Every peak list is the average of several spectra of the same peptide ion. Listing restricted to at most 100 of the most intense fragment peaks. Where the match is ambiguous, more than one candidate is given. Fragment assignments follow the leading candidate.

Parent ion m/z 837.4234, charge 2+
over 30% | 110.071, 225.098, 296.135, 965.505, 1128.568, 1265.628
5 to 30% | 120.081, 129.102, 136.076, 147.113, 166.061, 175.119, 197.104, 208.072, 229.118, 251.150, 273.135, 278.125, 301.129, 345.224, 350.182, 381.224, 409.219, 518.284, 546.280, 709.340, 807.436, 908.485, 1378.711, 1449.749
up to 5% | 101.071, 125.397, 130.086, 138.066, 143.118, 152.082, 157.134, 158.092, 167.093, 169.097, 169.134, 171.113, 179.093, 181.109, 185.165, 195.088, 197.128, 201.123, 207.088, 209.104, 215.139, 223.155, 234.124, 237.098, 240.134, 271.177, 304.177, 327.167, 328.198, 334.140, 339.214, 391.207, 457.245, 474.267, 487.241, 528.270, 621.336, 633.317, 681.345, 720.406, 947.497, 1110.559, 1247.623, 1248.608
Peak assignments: Imm-H (110.071), Imm-F (120.081), Imm-Y (136.076), internal-GI-CO (143.118), y1-NH3 (158.092), internal-GI (171.113), y1 (175.119), internal-HA-CO (181.109), a2 (197.104), b2-H2O (207.088), internal-HA (209.104), internal-LH-CO (223.155), b2 (225.098), internal-LH (251.150), y2-NH3 (271.177), internal-HY-CO (273.135), b3-H2O (278.125), b3 (296.135), internal-HY (301.129), y3-NH3 (328.198), internal-FEG (334.140), y3 (345.224), a4 (381.224), b4-H2O (391.207), b4 (409.219), y4-NH3 (457.245), y4 (474.267), a5 (518.284), b5-H2O (528.270), b5 (546.280), y5 (621.336), y11^2+ (633.317), y12-NH3^2+ (681.345), b6 (709.340), y6 (720.406), y7 (807.436), y8 (908.485), y9-H2O (947.497), y9 (965.505), y10-H2O (1110.559), y10 (1128.568), y11-H2O (1247.623), y11-NH3 (1248.608), y11 (1265.628), y12 (1378.711), y13 (1449.749)
Call: SHALHYGTSVFEGIR
Estimated confidence: very strong
Modified residues: none; Chemical formula: C75H112N22O22; Monoisotopic mass: 1672.8322 Da; Share of listed intensity explained: 85%; Cleavages seen: 12 of 14; Taxon: Escherichia coli

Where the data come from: Sample organism: Escherichia coli. Peptides were fragmented with HCD.